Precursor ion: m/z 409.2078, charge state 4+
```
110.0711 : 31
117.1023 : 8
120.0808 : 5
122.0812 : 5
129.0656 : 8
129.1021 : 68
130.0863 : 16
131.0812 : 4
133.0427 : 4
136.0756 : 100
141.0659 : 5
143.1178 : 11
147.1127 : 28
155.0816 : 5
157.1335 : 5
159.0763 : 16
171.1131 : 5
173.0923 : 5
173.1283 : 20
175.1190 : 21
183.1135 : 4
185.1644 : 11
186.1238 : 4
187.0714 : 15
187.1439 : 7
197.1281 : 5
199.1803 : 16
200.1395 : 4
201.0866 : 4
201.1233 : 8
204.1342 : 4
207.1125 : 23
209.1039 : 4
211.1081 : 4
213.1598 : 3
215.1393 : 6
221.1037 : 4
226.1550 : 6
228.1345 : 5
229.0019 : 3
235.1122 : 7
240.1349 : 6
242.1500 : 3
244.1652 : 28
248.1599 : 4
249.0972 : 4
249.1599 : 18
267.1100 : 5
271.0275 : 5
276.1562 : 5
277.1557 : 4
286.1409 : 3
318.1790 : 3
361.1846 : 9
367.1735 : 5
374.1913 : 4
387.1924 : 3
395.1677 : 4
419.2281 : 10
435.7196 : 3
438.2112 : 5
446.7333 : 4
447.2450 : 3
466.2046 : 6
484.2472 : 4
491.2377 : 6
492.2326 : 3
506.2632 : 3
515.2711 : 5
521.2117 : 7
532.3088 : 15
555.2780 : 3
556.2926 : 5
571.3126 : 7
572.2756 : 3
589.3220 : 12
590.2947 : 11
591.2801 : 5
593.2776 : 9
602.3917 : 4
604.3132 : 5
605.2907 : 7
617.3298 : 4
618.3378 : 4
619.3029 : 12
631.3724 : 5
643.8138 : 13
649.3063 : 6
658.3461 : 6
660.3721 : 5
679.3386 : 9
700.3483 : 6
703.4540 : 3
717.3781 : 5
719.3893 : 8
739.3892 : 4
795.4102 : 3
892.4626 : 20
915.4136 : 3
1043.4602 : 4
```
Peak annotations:
147.1127  y(1) +K
244.1652  y(2) +P
571.3126  y(5) +AQQ
658.3461  y(6) +S
795.4102  y(7) +H
892.4626  y(8) +P
446.7333  y(8)++
515.2711  y(9)++ +H
643.8138  y(12)++ +GAE
679.3386  y(13)++ +A
277.1557  b(2) +IY
605.2907  b(6)
129.1021  y(1)-H2O
130.0863  y(1)-NH3
226.1550  y(2)-H2O
506.2632  y(9)-H2O++
249.1599  a(2)
395.1677  int GAEH
649.3063  int PHSAQQ
110.0711  Imm-H
136.0756  Imm-Y
What it could be:
- IYAGAEHPHSAQQPK	0.99
Formula: C72H108N22O22
Theoretical neutral mass: 1632.8009 Da
Explained intensity: 43%
Bond coverage: 9 of 14
Measured neutral mass: 1632.802 Da
Residues the ladder does not order: I1-Y2, G4-E6, A11-Q13

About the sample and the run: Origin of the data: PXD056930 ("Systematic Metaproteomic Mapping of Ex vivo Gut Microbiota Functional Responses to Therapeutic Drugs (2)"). Sample conditions: organism: human gut metagenome; material: feces (ex vivo cultured gut microbiota). Protein cleavage by trypsin. MS2 spectra: HCD, acquired on Orbitrap Exploris 480.